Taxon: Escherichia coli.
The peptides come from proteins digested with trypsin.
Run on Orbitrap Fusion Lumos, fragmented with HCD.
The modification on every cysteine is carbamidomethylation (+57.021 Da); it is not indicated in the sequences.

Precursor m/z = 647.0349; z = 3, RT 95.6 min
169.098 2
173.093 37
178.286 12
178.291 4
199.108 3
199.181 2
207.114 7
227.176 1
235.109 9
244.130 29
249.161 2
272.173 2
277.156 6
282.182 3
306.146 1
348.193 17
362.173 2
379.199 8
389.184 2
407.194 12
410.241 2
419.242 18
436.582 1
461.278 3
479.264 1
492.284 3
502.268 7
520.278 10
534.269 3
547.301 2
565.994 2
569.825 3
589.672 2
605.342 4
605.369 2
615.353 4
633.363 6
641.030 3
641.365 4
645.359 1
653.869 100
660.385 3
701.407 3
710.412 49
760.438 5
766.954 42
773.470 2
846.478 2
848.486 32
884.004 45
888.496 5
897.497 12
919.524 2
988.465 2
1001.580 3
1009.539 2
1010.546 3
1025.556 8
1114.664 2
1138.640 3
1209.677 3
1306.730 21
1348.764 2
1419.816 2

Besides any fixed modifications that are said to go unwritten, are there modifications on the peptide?
Nope.

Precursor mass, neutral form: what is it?
Applying (m/z − 1.00728) × 3 yields 1938.083 Da.

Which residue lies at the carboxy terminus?
R = arginine.

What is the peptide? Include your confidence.
1) TAAYLLPALQHLLDFPR, probability 99%

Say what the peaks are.
272.17 y2 | 419.24 y3 | 534.27 y4 | 760.44 y6 | 897.50 y7 | 1025.56 y8 | 1138.64 y9 | 569.83 y9 2+ | 1209.68 y10 | 605.34 y10 2+ | 1306.73 y11 | 653.87 y11 2+ | 1419.82 y12 | 710.41 y12 2+ | 766.95 y13 2+ | 848.49 y14 2+ | 565.99 y14 3+ | 884.00 y15 2+ | 589.67 y15 3+ | 919.52 y16 2+ | 173.09 b2 | 244.13 b3 | 407.19 b4 | 520.28 b5 | 633.36 b6 | 645.36 y11-NH3 2+ | 701.41 y12-H2O 2+ | 389.18 b4-H2O | 502.27 b5-H2O | 615.35 b6-H2O | 379.20 a4 | 492.28 a5 | 605.37 a6 | 641.03 precursor-H2O 3+ | 641.37 precursor-NH3 3+ | 169.10 internal PA | 199.18 internal LL-CO | 207.11 internal AY-CO | 227.18 internal LL | 235.11 internal AY | 249.16 internal YL-CO | 277.16 internal YL | 282.18 internal LPA | 306.15 internal AAY | 348.19 internal AYL | 410.24 internal PALQ | 461.28 internal AYLL | 479.26 internal HLLD | 547.30 internal PALQH | 660.39 internal PALQHL